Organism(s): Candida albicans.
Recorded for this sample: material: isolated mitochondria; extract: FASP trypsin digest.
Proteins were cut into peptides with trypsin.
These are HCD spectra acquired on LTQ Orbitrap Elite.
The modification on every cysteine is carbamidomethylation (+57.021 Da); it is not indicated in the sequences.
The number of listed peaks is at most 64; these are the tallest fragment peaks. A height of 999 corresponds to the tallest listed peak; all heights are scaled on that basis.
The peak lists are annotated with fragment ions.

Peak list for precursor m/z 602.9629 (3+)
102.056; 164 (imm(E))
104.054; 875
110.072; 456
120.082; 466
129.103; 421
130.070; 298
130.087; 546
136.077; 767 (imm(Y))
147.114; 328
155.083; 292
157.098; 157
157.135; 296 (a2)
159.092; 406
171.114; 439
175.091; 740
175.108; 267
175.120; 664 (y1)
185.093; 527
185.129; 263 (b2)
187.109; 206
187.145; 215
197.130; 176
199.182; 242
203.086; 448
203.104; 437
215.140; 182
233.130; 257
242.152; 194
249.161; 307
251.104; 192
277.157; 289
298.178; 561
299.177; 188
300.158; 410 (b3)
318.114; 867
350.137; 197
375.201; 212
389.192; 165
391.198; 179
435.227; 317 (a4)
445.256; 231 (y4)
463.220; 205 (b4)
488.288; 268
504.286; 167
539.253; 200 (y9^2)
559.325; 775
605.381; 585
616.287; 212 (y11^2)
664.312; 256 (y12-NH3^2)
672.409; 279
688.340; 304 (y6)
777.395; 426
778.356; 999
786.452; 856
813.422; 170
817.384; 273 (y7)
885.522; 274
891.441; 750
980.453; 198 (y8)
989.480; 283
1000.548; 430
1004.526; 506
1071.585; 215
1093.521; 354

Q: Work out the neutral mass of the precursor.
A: With 1.00728 as the proton mass, (m/z − 1.00728) × 3 = 1805.867 Da.

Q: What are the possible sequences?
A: LADYIPGPYENEQAAR
Certainty: secure, 99%
Likely interfering peptide: MADVNIALAER (2+), giving b2 203.086, b3 318.114, y3 375.201, y4 488.288, y5 559.325, y6 672.409, y7 786.452, y8 885.522, y9 1000.548, y10 1071.585